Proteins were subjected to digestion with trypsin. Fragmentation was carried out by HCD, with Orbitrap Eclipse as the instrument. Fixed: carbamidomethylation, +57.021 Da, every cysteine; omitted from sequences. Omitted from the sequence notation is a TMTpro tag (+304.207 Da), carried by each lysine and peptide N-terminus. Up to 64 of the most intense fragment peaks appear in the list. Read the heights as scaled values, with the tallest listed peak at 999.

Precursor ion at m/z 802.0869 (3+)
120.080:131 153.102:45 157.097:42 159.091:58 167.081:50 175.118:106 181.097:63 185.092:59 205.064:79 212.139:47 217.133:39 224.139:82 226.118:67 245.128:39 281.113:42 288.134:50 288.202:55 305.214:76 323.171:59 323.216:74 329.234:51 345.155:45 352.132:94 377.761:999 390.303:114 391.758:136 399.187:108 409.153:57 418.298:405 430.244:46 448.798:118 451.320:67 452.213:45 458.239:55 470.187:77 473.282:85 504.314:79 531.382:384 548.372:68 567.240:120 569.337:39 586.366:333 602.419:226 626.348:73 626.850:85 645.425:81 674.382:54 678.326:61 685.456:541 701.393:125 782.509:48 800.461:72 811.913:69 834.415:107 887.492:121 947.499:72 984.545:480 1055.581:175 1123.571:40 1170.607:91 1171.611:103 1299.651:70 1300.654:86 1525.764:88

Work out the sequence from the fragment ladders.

With m/z 802.0869 and charge 3+, the precursor has a neutral mass of 2403.239 Da.

Series: y; read from: C-terminus; start: water plus a proton (19.018):
y1 175.118: +156.100 = R
y2 288.202: +113.084 = L/I
y4 473.282: +185.080 = a mass that would fit A + N, or G + Q
y5 586.366: +113.084 = L/I
y6 701.393: +115.027 = D
y7 800.461: +99.068 = V
y8 887.492: +87.031 = S
y9 984.545: +97.053 = P
y10 1055.581: +71.036 = A
y11 1170.607: +115.026 = D
y12 1299.651: +129.044 = E
From: last y ion; to: whole peptide (MH+); difference: 1104.60 = an open gap

b series | from N-terminus | start H+ (1.007):
b1 418.298: +417.291 = L/I with the terminal +304.21
b2 531.382: +113.084 = L/I
b3 602.419: +71.037 = A

Across the two ladders, b 602.419 to the complement of y 1299.651: 503.18 = an open gap

These steps get as far as LLA[503.18 Da]EDAPSVDL[185.080 Da]LR, leaving the gaps open. Mass does not tell L from I, so L stands for either.

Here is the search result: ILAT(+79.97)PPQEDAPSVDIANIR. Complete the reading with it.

503.18 = T(+79.97)PPQ (calculated 503.178)
185.080 = AN (calculated 185.080)
The peptide's calculated mass is 2403.237 Da.

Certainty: high, 99%
Assigned peaks: 157.097 -> int(PS-CO), 167.081 -> int(PS-H2O), 175.118 -> y1, 185.092 -> int(PS), 226.118 -> int(PQ), 288.202 -> y2, 305.214 -> intact tag, 323.171 -> int(PPQ), 390.303 -> a1, 399.187 -> int(PSVD), 418.298 -> b1, 452.213 -> int(PPQE), 470.187 -> int(PQED), 473.282 -> y4, 531.382 -> b2, 567.240 -> int(PPQED), 569.337 -> y5-NH3, 586.366 -> y5, 602.419 -> b3, 685.456 -> b4-H3PO4, 701.393 -> y6, 782.509 -> b5-H3PO4, 800.461 -> y7, 887.492 -> y8, 984.545 -> y9, 1055.581 -> y10, 1170.607 -> y11, 1171.611 -> y11 13C, 1299.651 -> y12, 1300.654 -> y12 13C